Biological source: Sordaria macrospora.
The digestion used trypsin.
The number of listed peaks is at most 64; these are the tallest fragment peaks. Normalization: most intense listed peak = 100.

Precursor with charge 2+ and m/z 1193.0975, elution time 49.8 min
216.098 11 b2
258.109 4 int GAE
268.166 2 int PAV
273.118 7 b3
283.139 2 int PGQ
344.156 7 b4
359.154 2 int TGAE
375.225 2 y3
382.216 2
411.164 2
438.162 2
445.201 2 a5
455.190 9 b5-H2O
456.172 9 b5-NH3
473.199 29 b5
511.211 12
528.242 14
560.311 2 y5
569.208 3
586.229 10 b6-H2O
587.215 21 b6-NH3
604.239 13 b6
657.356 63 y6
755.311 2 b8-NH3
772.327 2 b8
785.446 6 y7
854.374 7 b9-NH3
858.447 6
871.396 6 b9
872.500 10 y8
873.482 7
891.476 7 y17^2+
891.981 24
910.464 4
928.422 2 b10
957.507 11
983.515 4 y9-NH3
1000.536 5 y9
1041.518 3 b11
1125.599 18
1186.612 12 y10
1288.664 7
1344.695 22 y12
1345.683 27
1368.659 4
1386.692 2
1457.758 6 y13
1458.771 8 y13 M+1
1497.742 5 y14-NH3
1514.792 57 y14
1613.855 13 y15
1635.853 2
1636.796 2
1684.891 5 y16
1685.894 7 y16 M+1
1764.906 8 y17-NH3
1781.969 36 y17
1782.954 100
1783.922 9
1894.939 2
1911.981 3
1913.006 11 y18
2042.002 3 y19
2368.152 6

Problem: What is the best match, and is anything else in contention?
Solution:
1) NTGAEMPAVGLGTWQSKPGQVEK [0.99]

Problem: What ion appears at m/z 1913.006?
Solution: Ion y18 is the peak at m/z 1913.006: the last 18 residues (MPAVGLGTWQSKPGQVEK), charge 1+.

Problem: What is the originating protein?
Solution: NADP-dependent oxidoreductase domain-containing protein (SMACR_01090, A0A8S8ZGU4), residues 38 to 60.